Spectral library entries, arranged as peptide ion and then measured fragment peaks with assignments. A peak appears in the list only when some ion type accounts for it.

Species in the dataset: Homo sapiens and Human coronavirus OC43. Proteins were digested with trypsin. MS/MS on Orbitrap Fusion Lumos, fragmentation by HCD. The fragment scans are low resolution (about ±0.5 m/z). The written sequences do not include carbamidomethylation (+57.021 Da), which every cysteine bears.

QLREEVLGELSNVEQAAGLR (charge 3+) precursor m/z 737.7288
| 175.08 | 14 | y1,
| 345.20 | 38 | y3,
| 378.13 | 14 | b6++,
| 416.16 | 18 | y4,
| 487.31 | 41 | y5,
| 527.93 | 61 | b9++,
| 615.28 | 43 | y6,
| 616.22 | 17 | y6 iso1,
| 627.88 | 14 | b11++,
| 656.20 | 20 | b5,
| 734.38 | 22 | b13++,
| 744.28 | 100 | y7,
| 745.33 | 35 | y7 iso1,
| 755.33 | 45 | b6,
| 756.36 | 19 | b6 iso1,
| 798.88 | 16 | b14++,
| 843.43 | 28 | y8,
| 868.40 | 34 | b7,
| 869.47 | 20 | b7 iso1,
| 925.47 | 29 | b8,
| 957.52 | 23 | y9,
| 985.48 | 14 | y18++,
| 1044.37 | 63 | y10,
| 1054.45 | 52 | b9
Confidence: 0.99

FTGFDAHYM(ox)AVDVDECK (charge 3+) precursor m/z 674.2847
| 221.20 | 100 | a2,
| 231.15 | 14 | b2-H2O,
| 249.16 | 34 | b2,
| 288.22 | 10 | b3-H2O,
| 307.18 | 49 | y2,
| 418.25 | 18 | y3-H2O,
| 436.19 | 19 | y3,
| 551.22 | 26 | y4,
| 650.29 | 29 | y5,
| 651.28 | 11 | y5 iso1,
| 692.09 | 50 | y11++,
| 727.75 | 38 | y12++,
| 765.28 | 33 | y6,
| 766.31 | 11 | y6 iso1,
| 785.09 | 24 | y13++,
| 864.20 | 14 | y7,
| 865.25 | 9 | y7 iso1,
| 878.35 | 17 | y15-NH3++ or y15-H2O++,
| 935.38 | 14 | y8,
| 936.28 | 8 | y8 iso1,
| 937.83 | 84 | b16++ or y16++,
| 1245.45 | 19 | y10,
| 1246.50 | 14 | y10 iso1
Confidence: 0.99